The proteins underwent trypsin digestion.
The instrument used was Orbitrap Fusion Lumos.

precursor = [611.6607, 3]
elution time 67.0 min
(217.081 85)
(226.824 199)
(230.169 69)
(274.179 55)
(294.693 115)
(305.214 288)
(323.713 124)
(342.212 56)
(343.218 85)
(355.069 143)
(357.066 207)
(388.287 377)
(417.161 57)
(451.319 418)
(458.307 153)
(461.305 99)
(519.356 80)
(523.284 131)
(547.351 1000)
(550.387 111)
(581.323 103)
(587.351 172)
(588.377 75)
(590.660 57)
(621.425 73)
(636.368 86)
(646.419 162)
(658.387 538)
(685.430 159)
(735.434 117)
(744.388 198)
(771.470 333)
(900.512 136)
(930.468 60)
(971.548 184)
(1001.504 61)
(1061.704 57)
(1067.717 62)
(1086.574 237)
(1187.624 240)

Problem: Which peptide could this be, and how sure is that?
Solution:
1) (+304.21)-FEYWAM(+15.99)PHK(+304.21) | very high, 99%

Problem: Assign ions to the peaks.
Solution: 294.693: y2 2+ | 305.214: whole tag | 343.218: y3 2+ | 451.319: y1 | 581.323: b2 | 588.377: y2 | 685.430: y3 | 744.388: b3 | 930.468: b4 | 1001.504: b5

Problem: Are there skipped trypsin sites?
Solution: Count: 0.

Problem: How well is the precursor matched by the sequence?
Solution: theoretical_mz=611.6598; error=+1.4 ppm.